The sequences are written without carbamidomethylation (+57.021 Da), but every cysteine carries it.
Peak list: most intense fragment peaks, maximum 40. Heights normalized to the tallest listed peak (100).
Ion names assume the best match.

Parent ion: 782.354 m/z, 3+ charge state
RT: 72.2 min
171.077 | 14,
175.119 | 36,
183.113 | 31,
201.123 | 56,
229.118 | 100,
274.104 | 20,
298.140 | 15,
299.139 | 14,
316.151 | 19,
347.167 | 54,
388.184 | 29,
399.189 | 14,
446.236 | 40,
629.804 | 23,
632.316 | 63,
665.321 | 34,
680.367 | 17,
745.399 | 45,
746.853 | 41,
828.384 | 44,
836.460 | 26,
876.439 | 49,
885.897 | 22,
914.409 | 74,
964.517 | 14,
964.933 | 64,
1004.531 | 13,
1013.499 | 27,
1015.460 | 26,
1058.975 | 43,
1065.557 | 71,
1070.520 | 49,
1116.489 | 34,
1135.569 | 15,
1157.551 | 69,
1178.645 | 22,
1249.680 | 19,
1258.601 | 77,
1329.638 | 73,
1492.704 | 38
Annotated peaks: 229.118 is b2; 1258.601 is y11; 914.409 is y16++; 1329.638 is y12; 1157.551 is y10; 964.933 is y17++; 632.316 is y5; 201.123 is a2; 347.167 is y3; 876.439 is y7; 1070.520 is y9; 745.399 is y6; 828.384 is y14++; 1058.975 is y19++; 746.853 is y13++; 446.236 is y4; 1492.704 is y13; 175.119 is y1; 1116.489 is y20++; 665.321 is y12++; 1013.499 is y8; 1015.460 is y18++; 629.804 is y11++; 885.897 is y15++; 274.104 is int. TGD; 316.151 is b3; 298.140 is b3-H2O; 399.189 is b4-H2O
Top candidate: IDSTTGDYYATSGHMLWVGDR
Match confidence: 99%
Explained intensity: 81%
Backbone bonds with an ion: 19 of 20
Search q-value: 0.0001
Order not shown by the fragments: G19-D20

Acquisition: The sample material stems from Methylocystis hydrogenophila. Conditions of this sample: strain: SC2; material: cells. The digesting enzyme was trypsin. Measurements were performed with Q Exactive as the instrument.